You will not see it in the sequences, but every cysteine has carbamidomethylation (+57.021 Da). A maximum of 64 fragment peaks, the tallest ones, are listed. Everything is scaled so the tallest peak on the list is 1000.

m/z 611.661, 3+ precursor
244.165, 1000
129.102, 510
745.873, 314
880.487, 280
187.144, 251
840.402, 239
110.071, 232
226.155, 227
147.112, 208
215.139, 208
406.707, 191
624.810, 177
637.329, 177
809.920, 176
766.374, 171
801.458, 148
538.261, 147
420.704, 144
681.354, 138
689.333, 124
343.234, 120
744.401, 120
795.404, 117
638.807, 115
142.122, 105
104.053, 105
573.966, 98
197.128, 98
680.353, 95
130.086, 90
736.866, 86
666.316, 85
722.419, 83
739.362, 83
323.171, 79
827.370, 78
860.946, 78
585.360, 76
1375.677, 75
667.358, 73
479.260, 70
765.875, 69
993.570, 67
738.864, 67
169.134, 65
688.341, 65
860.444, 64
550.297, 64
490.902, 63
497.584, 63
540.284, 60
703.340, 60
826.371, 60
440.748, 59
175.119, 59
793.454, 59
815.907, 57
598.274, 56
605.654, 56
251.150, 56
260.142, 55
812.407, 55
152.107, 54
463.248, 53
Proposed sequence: LTMKNDHISAHLEVPK 99%
Modified residues: none
Theoretical neutral mass: 1831.9615 Da
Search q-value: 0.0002
Source protein: Titin (TTN, Q8WZ42)
Precursor neutral mass: 1831.961 Da
Annotated peaks:
244.165, 1000 y2
129.102, 510 y1-18
745.873, 314 b13^2
880.487, 280 y8
187.144, 251 a2
840.402, 239 b7
110.071, 232 imm H
226.155, 227 y2-18
147.112, 208 y1
215.139, 208 b2
406.707, 191 n/a
624.810, 177 b11^2
637.329, 177 n/a
809.920, 176 y14^2
766.374, 171 n/a
801.458, 148 n/a
538.261, 147 n/a
420.704, 144 b7^2
681.354, 138 b12^2
689.333, 124 n/a
343.234, 120 y3
744.401, 120 y13^2
795.404, 117 b14^2
638.807, 115 n/a
142.122, 105 n/a
104.053, 105 imm M
573.966, 98 y15^3
197.128, 98 b2-18
680.353, 95 y12^2
130.086, 90 y1-17
736.866, 86 b13-18^2
666.316, 85 n/a
722.419, 83 y6
739.362, 83 n/a
323.171, 79 n/a
827.370, 78 n/a
860.946, 78 y15^2+i
585.360, 76 y5
1375.677, 75 n/a
667.358, 73 n/a
479.260, 70 internal HLEV
765.875, 69 n/a
993.570, 67 y9
738.864, 67 n/a
169.134, 65 n/a
688.341, 65 n/a
860.444, 64 y15^2
550.297, 64 n/a
490.902, 63 n/a
497.584, 63 n/a
540.284, 60 y14^3
703.340, 60 b6
826.371, 60 n/a
440.748, 59 y8^2
175.119, 59 n/a
793.454, 59 y7
815.907, 57 n/a
598.274, 56 n/a
605.654, 56 parent-18^3
251.150, 56 internal HI
260.142, 55 internal MK
812.407, 55 a7
152.107, 54 n/a
463.248, 53 n/a

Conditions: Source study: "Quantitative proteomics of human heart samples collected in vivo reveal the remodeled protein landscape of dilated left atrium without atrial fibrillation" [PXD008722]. Sample origin: Homo sapiens. Digestion enzyme: trypsin. Acquisition: HCD on Q Exactive.